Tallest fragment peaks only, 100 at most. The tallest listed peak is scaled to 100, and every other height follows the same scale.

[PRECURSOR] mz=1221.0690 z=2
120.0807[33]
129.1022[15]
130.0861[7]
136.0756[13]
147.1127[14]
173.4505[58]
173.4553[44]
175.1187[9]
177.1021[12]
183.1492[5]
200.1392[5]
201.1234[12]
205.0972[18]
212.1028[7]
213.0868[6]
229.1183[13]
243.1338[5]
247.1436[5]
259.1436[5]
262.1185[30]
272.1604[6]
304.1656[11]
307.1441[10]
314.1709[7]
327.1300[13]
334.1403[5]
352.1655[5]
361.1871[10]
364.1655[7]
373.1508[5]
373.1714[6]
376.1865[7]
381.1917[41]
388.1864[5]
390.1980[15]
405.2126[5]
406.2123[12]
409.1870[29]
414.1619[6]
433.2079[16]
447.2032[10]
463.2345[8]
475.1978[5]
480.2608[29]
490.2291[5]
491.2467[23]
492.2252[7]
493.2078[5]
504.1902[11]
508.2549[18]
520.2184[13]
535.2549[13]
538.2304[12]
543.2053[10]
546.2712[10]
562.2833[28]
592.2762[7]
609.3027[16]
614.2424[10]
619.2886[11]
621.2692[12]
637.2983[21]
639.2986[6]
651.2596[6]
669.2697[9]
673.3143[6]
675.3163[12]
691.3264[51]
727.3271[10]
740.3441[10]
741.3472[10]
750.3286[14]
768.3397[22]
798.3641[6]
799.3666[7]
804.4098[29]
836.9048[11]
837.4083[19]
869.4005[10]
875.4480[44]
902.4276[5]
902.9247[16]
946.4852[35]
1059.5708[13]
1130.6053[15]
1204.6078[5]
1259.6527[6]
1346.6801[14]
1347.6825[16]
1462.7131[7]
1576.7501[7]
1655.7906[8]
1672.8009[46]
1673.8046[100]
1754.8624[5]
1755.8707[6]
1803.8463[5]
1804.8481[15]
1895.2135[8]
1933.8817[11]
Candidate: GFGFVEMPNDSEALAAIEATNEK as its M+1 isotope
Estimated confidence: 80%
Could also be: GFGFVEMPN(deam)DSEALAAIEATNEK, 10%
Source protein: RNP-1 like RNA-binding protein (SMUL_3236, A0AA86AR54)
Location: 43-65
Species: Sulfurospirillum multivorans
Assignments for the leading candidate:
ion	m/z
y1	147.1127
y3	390.1980
y4	491.2467
y5	562.2833
y6	691.3264
y7	804.4098
y8	875.4480
y9	946.4852
y10	1059.5708
y11	1130.6053
y12	1259.6527
y13	1346.6801
y16	1672.8009
y16++	836.9048
y17	1803.8463
y17++	902.4276
b2	205.0972
b3	262.1185
b4	409.1870
b5	508.2549
b6	637.2983
b7	768.3397
y1-H2O	129.1022
y1-NH3	130.0861
y3-NH3	373.1714
y6-H2O	673.3143
y16-NH3	1655.7906
b6-H2O	619.2886
b7-H2O	750.3286
a2	177.1021
a4	381.1917
a5	480.2608
a6	609.3027
a7	740.3441
int. VE-CO	201.1234
int. PN	212.1028
int. VE	229.1183
int. IE	243.1338
int. FV	247.1436
int. GFV	304.1656
int. EAL	314.1709
int. PND	327.1300
int. FGF	352.1655
int. FVE	376.1865
int. PNDS	414.1619
int. GFVE	433.2079
int. PNDSE	543.2053
int. PNDSEA	614.2424
imm F	120.0807
a7 iso1	741.3472
y16++ iso1	837.4083
y17++ iso1	902.9247
y13 iso1	1347.6825
y16 iso1	1673.8046
y17 iso1	1804.8481

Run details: Organisms in this study: Sulfurospirillum multivorans and Sulfurospirillum cavolei NBRC 109482. Recorded for this sample: material: cells; extract: crude extract, short SDS gel cleanup. Proteolytic enzyme: trypsin. The spectra come from Orbitrap Fusion, and fragmentation was by HCD.